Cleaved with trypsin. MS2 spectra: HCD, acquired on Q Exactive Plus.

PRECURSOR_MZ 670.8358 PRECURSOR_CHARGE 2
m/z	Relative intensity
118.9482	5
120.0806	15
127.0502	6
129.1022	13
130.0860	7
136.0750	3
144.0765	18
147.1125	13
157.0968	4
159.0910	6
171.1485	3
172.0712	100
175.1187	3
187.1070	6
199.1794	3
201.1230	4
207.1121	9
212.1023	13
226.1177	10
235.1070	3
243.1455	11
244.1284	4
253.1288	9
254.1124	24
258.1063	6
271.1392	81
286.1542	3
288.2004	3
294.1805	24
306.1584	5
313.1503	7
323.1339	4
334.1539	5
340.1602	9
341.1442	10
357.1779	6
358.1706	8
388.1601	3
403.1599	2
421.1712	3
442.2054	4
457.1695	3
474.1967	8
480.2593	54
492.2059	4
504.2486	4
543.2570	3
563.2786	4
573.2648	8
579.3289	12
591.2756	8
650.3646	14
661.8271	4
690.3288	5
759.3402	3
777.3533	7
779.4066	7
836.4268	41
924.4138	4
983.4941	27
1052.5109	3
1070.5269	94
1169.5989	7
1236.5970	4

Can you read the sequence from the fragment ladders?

The precursor ion (m/z 670.8358, charge 2+) has a neutral mass of 1339.657 Da.

y series, C-terminal residue first, counted from water plus a proton (19.018):
y1 147.1125: +128.0947 = K
y2 294.1805: +147.0680 = F
y3 480.2593: +186.0788 = W
y4 579.3289: +99.0696 = V
y5 650.3646: +71.0357 = A
y6 779.4066: +129.0420 = E
y7 836.4268: +57.0202 = G
y8 983.4941: +147.0673 = F
y9 1070.5269: +87.0328 = S
y10 1169.5989: +99.0720 = V
Interval from the last y ion to the full peptide (MH+): 171.07 = a gap (could be G + N, in either order)

b series read N-terminus first; origin at a proton (1.007):
b2 172.0712: +171.0639 = a gap (could be G + N, in either order)
b3 271.1392: +99.0680 = V
b4 358.1706: +87.0314 = S

These steps get as far as <171.0639>VSFGEAVWFK, leaving the gaps open.

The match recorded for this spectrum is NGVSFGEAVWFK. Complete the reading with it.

NG accounts for the 171.0639 gap (calc. 171.064).
The peptide's calculated mass is 1339.656 Da.

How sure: 0.99
Fragment ions: 172.0712 -> b(2), 1070.5269 -> y(9), 271.1392 -> b(3), 480.2593 -> y(3), 836.4268 -> y(7), 983.4941 -> y(8), 294.1805 -> y(2), 254.1124 -> b(3)-NH3, 144.0765 -> a(2), 120.0806 -> immonium F, 650.3646 -> y(5), 147.1125 -> y(1), 129.1022 -> y(1)-H2O, 579.3289 -> y(4), 243.1455 -> a(3), 226.1177 -> int GVS-H2O, 341.1442 -> b(4)-NH3, 340.1602 -> b(4)-H2O, 253.1288 -> b(3)-H2O, 207.1121 -> int SF-CO, 358.1706 -> b(4), 779.4066 -> y(6), 1169.5989 -> y(10), 130.0860 -> y(1)-NH3, 159.0910 -> immonium W, 357.1779 -> int GEAV, 187.1070 -> int VS, 258.1063 -> int GEA, 334.1539 -> int WF, 306.1584 -> int WF-CO, 244.1284 -> int GVS, 661.8271 -> prec-H2O^2+, 157.0968 -> int GV, 286.1542 -> int VW, 1052.5109 -> y(9)-H2O, 235.1070 -> int SF, 421.1712 -> int SFGE